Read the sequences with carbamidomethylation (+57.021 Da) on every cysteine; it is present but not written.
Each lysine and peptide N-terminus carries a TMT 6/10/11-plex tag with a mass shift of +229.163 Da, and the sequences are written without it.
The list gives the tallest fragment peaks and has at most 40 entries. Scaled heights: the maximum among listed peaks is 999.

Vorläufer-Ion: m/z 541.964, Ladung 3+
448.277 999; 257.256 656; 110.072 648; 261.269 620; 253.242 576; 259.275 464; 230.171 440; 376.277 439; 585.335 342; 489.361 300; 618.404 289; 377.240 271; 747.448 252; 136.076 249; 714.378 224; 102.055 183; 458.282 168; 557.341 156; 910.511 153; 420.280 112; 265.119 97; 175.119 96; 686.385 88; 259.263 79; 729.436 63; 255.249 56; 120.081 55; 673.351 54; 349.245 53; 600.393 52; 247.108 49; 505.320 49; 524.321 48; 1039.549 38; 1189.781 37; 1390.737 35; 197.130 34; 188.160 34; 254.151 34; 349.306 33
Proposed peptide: FAHEYEELK
Confidence in the match: very strong, 99%
PTMs: only the fixed ones
Cleavages seen: 8 of 8
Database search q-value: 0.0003
Protein match: Tenascin (MGAL_10B051527, A0A8B6BGS1)
Protein positions: 961-969
Organism: Mytilus galloprovincialis
Precursor neutral mass: 1622.870 Da
Residues the ladder does not order: none
Assigned peaks:
448.277  b2
110.072  immonium H
230.171  whole tag
376.277  y1
585.335  b3
489.361  y2
618.404  y3
377.240  b1
747.448  y4
136.076  immonium Y
714.378  b4
102.055  immonium E
557.341  a3
910.511  y5
420.280  a2
686.385  a4
729.436  y4-H2O
120.081  immonium F
349.245  a1
600.393  y3-H2O
1039.549  y6

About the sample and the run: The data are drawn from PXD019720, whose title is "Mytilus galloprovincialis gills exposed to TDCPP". The biological source of the sample is Mytilus galloprovincialis. Mediterranean mussels were exposed for 7 and 28 days to seawater (control), an acetone solvent control, or 10 µg/L of the flame retardant TDCPP, and their gill proteomes were compared. Gill protein pools from the six treatments were labelled with TMT 6-plex, with one pool per treatment in each of three multiplexed experiments. Each experiment was split into eight high-pH reversed-phase fractions. Experimental condition: run type: fraction series; material: gills; mixed conditions: control, solvent control (acetone) and TDCPP 10 µg/L at 7 and 28 days; extract: high pH reversed-phase peptide fraction; fraction: fraction 4. For digestion, trypsin was used. Acquired on LTQ Orbitrap Elite.